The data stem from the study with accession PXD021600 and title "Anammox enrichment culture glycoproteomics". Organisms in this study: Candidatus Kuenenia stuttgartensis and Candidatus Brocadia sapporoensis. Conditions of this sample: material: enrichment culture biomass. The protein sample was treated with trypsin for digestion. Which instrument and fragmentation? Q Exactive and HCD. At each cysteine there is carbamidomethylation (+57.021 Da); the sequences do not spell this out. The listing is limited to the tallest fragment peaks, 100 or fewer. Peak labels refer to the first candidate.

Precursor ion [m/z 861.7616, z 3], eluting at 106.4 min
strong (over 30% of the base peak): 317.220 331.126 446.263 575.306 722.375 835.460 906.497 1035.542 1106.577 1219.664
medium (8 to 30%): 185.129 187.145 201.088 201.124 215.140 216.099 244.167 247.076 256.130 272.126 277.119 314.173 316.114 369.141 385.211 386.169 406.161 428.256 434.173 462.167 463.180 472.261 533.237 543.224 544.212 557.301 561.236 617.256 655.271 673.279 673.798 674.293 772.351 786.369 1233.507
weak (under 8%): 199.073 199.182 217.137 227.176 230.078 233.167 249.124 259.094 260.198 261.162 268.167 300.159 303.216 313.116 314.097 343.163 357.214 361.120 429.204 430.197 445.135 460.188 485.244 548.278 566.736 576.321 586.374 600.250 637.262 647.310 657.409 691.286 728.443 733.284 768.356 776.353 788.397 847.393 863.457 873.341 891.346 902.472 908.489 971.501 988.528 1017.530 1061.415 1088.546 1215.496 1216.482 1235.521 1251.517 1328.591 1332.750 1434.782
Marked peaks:
y2 +LK: 260.198
y3 +G: 317.220
y4 +E: 446.263
y5 +E: 575.306
y6 +F: 722.375
y7 +I: 835.460
y8 +A: 906.497
y9 +E: 1035.542
y10 +A: 1106.577
y11 +L: 1219.664
y12 +I: 1332.750
b2 +TN: 216.099
b3 +D: 331.126
b4 +M: 462.167
b5 +V: 561.236
b7 +GD: 733.284
b13: 1251.517
y4-H2O: 428.256
y5-H2O: 557.301
y9-H2O: 1017.530
b2-NH3: 199.073
b3-H2O: 313.116
b3-NH3: 314.097
b5-H2O: 543.224
b5-NH3: 544.212
b6-H2O: 600.250
b9-H2O: 873.341
b13-H2O: 1233.507
a4: 434.173
internal LA: 185.129
internal TI-CO: 187.145
internal IL-CO: 199.182
internal AE: 201.088
internal TI: 215.140
internal IL: 227.176
internal ND: 230.078
internal IF-CO: 233.167
internal DM: 247.076
internal FE-CO: 249.124
internal EE: 259.094
internal IF: 261.162
internal VGD: 272.126
internal FE: 277.119
internal EGL: 300.159
internal LAE: 314.173
internal EEG: 316.114
internal NDM: 361.120
internal LAEA: 385.211
internal FEE: 406.161
internal NDMV: 460.188
Likeliest peptide: TNDMVGDGTSTATILAEAIFEEGLK
ID confidence: likely
Alternative assignments: TNDMVGDGTSTATLLAEAIFEEGLK (unlikely)